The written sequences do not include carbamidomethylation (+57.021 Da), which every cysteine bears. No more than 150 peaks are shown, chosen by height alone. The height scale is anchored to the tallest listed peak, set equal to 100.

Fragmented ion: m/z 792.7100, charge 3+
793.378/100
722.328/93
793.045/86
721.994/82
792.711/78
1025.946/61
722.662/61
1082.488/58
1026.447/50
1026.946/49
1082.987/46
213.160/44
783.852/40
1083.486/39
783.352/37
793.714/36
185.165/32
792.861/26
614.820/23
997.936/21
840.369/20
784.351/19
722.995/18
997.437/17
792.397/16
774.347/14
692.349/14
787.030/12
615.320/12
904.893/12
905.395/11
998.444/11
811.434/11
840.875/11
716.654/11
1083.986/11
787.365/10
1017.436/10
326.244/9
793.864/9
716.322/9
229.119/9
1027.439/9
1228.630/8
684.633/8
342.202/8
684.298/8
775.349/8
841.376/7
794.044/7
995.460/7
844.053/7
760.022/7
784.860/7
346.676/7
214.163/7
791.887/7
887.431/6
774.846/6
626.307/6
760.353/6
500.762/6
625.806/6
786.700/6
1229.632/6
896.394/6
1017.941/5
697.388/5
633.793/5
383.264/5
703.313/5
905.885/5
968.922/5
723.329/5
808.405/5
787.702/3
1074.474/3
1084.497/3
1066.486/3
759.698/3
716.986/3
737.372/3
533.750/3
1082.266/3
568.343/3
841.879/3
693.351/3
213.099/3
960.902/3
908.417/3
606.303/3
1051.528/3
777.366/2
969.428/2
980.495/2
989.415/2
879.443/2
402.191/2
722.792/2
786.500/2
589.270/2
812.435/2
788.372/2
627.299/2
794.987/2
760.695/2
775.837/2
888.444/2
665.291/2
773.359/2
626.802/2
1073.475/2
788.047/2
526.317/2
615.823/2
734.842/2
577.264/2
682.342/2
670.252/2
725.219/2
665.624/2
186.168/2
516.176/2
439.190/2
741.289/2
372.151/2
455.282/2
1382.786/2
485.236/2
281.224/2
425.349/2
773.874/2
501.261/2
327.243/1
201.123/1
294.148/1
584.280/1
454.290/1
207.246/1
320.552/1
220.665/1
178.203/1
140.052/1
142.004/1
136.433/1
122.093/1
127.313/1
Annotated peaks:
* 213.10 = y2 +GH
* 439.19 = y4 +PE
* 692.35 = y6 +PR
* 346.68 = y6 2+
* 908.42 = y8 +SE
* 995.46 = y9 +S
* 1066.49 = y10 +A
* 533.75 = y10 2+
* 577.26 = y11 2+ +S
* 783.35 = y15 2+
* 840.37 = y16 2+ +N
* 904.89 = y17 2+ +E
* 968.92 = y18 2+ +Q
* 997.44 = y19 2+ +G
* 1025.95 = y20 2+ +G
* 684.30 = y20 3+
* 1082.49 = y21 2+ +I
* 721.99 = y21 3+
* 213.16 = b2 +VI
* 326.24 = b3 +I
* 383.26 = b4 +G
* 568.34 = b6 +GQ
* 697.39 = b7 +E
* 811.43 = b8 +N
* 402.19 = y7-H2O 2+
* 774.35 = y15-H2O 2+
* 896.39 = y17-NH3 2+
* 1017.44 = y20-NH3 2+
* 1073.48 = y21-H2O 2+
* 185.17 = a2
* 786.70 = parent-H2O 3+
* 787.03 = parent-NH3 3+
* 792.71 = parent 3+
* 372.15 = int QEN
* 186.17 = a2 M+1
* 214.16 = b2 M+1
* 684.63 = y20 3+ M+1
* 693.35 = y6 M+1
* 722.33 = y21 3+ M+1
* 722.66 = y21 3+ M+2
* 723.00 = y21 3+ M+3
* 774.85 = y15-H2O 2+ M+1
* 775.35 = y15-H2O 2+ M+2
* 783.85 = y15 2+ M+1
* 784.35 = y15 2+ M+2
* 787.37 = parent-NH3 3+ M+1
* 787.70 = parent-NH3 3+ M+2
* 793.05 = parent 3+ M+1
* 793.38 = parent 3+ M+2
* 793.71 = parent 3+ M+3
* 812.44 = b8 M+1
* 840.88 = y16 2+ M+1
* 841.38 = y16 2+ M+2
* 841.88 = y16 2+ M+3
* 905.40 = y17 2+ M+1
* 969.43 = y18 2+ M+1
* 997.94 = y19 2+ M+1
* 998.44 = y19 2+ M+2
* 1017.94 = y20-NH3 2+ M+1
* 1026.45 = y20 2+ M+1
* 1026.95 = y20 2+ M+2
* 1027.44 = y20 2+ M+3
* 1082.99 = y21 2+ M+1
* 1083.49 = y21 2+ M+2
* 1083.99 = y21 2+ M+3
Sequences that fit: {"VIIGGQENPNNSSASSEPRPEGH": "99%"}
Modifications: none | Error: -0.8 ppm

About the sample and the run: The sample under study is from Homo sapiens. MS/MS fragmentation: HCD.